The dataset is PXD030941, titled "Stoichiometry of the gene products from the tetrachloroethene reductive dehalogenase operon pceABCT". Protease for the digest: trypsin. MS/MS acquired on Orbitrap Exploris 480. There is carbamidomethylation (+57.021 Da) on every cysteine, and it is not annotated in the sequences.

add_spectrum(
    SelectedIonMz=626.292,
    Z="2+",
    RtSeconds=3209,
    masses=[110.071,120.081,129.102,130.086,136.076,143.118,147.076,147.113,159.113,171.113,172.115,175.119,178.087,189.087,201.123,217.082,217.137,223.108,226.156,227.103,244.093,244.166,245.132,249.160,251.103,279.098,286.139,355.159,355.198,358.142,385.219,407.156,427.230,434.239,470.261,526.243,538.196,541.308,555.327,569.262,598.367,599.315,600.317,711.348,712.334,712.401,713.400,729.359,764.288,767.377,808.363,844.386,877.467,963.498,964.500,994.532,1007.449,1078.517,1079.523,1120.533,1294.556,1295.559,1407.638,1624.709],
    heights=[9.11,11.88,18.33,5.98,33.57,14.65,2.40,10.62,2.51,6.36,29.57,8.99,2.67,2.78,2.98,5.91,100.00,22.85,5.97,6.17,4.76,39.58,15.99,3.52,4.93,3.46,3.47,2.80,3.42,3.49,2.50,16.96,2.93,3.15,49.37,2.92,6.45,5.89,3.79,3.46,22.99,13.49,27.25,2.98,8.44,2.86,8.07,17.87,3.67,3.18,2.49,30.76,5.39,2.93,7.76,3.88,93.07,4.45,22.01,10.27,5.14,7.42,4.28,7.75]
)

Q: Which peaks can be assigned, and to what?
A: 147.11 = y1 +K; 244.17 = y2 +P; 470.26 = y4 +PE; 729.36 = y6 +QM; 844.39 = y7 +D; 1007.45 = y8 +Y; 1120.53 = y9 +I; 245.13 = b2 +MI; 129.10 = y1-H2O; 130.09 = y1-NH3; 226.16 = y2-H2O; 355.20 = y3-H2O; 711.35 = y6-H2O; 712.33 = y6-NH3; 217.14 = a2; 227.10 = int PE; 244.09 = int DQ; 251.10 = int YD-CO; 279.10 = int YD; 358.14 = int MPE; 407.16 = int YDQ; 538.20 = int YDQM; 136.08 = Imm-Y

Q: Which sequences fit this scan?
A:
1. MIYDQMPEPK, probability 99%

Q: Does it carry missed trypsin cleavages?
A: No.

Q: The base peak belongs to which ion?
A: The identity of the m/z 217.137 peak is a2: the first 2 residues (MI), charge 1+, minus CO.